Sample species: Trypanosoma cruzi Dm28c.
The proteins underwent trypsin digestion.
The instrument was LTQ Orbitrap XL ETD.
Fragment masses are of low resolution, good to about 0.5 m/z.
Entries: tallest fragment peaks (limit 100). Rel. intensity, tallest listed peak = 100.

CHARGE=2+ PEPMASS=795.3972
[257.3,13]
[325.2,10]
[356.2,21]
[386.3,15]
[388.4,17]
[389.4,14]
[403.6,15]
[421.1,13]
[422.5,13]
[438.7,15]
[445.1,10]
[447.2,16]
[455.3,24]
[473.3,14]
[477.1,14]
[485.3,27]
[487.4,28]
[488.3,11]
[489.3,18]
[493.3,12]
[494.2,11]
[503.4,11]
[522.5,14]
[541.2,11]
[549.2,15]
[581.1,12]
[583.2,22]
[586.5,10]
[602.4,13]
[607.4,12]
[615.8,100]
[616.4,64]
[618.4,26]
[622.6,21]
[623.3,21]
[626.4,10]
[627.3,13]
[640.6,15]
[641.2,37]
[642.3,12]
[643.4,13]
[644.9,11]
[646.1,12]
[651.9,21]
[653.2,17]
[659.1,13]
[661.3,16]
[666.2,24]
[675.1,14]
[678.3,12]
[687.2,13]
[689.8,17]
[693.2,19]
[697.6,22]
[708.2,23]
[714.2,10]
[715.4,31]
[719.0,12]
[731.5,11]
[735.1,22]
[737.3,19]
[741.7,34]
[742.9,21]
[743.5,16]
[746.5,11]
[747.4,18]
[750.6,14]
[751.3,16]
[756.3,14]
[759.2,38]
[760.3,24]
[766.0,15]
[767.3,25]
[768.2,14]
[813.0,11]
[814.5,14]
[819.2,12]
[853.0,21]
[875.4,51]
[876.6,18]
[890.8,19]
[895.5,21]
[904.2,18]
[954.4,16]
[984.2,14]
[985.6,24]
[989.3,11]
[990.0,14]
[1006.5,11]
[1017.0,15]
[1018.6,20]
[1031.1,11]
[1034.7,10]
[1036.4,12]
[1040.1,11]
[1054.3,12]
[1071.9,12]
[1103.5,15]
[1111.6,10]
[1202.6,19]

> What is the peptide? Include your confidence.
(pyro)-QFTPEEVSAMVLQK
Reliability: high
Runners-up: none found

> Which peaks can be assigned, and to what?
y3: 388.4
y4: 487.4
y4 iso1: 488.3
b5: 586.5
y11++: 615.8
y5: 618.4
b6: 715.4
b7: 814.5
y8: 875.4
y8 iso1: 876.6
b9-H2O: 954.4
b10: 1103.5
b11: 1202.6

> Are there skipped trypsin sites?
There are none.

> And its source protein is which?
Glucose-regulated protein 78 (TCDM_08367, V5BCB8), residues 137 to 150.

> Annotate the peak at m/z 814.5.
Peak m/z 814.5 -> b7: the first 7 residues (QFTPEEV), charge 1+.

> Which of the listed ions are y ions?
y3, y4, y5, y8 and y11.